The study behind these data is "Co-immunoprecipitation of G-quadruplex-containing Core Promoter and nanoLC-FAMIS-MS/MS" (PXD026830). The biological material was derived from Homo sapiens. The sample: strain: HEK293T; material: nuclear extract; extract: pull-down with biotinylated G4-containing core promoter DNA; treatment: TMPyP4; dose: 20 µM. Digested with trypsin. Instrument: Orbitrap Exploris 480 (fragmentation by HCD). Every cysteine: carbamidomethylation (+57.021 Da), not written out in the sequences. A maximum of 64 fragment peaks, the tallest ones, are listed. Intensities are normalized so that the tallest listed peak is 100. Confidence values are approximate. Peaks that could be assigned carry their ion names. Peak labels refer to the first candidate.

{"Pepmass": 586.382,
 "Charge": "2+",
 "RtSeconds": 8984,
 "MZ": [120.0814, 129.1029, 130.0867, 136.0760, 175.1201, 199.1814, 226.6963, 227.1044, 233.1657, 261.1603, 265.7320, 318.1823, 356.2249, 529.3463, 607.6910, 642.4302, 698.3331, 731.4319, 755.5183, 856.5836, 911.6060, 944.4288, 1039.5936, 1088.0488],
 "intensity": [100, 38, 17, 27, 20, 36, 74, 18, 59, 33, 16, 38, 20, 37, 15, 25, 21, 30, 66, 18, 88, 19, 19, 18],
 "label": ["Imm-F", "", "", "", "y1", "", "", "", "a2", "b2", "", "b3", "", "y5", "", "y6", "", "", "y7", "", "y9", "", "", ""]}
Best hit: FLGVLLGIAIR
Match confidence: almost certain
Elemental formula: C57H98N14O12
Calculated mass: 1170.7489 Da
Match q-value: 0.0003
From protein: E3 ubiquitin-protein ligase HERC2 (HERC2, O95714)
Taxon: Homo sapiens
Neutral mass: 1170.749 Da
Order not shown by the fragments: F1-L2, G7-I10